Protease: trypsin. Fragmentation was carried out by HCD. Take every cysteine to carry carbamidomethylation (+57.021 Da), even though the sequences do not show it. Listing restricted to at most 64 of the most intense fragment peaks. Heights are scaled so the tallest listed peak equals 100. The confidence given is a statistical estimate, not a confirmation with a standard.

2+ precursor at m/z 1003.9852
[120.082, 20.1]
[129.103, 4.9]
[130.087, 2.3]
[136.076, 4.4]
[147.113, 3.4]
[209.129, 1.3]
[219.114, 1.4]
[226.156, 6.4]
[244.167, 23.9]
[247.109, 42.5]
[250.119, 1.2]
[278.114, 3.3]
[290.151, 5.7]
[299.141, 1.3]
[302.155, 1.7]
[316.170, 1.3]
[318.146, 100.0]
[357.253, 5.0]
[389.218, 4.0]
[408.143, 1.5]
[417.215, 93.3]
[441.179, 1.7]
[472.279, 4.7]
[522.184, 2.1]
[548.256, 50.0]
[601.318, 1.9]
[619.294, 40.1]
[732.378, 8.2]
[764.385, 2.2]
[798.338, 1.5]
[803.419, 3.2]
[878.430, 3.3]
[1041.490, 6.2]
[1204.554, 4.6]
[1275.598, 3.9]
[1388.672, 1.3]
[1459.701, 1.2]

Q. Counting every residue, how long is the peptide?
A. Peptide length = 17 residues.

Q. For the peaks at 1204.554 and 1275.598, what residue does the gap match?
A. gap=71.044; residue=alanine (A); residue mass=71.037

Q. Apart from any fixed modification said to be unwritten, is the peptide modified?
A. Yes. Reportable: acetylation on the N-terminus.

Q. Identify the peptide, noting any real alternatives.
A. (ac)-GFAVMALAYYNYEDLPK, 0.99

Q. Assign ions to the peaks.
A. 120.082 imm(F); 129.103 y1-H2O; 130.087 y1-NH3; 136.076 imm(Y); 147.113 y1; 219.114 a2; 226.156 y2-H2O; 244.167 y2; 247.109 b2; 250.119 internal-YN-CO; 278.114 internal-YN; 290.151 a3; 302.155 internal-AVM; 316.170 internal-MAL; 318.146 b3; 357.253 y3; 389.218 a4; 408.143 internal-YED; 417.215 b4; 441.179 internal-YYN; 472.279 y4; 522.184 internal-NYED; 548.256 b5; 601.318 y5; 619.294 b6; 732.378 b7; 764.385 y6; 803.419 b8; 878.430 y7; 1041.490 y8; 1204.554 y9; 1275.598 y10; 1388.672 y11

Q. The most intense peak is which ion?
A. The signal at m/z 318.146 is annotated b3: the first 3 residues (GFA), charge 1+.

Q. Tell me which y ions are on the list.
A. y1, y2, y3, y4, y5, y6, y7, y8, y9, y10 and y11.

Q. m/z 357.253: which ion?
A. m/z 357.253 is due to y3, that is, the last 3 residues (LPK), charge 1+.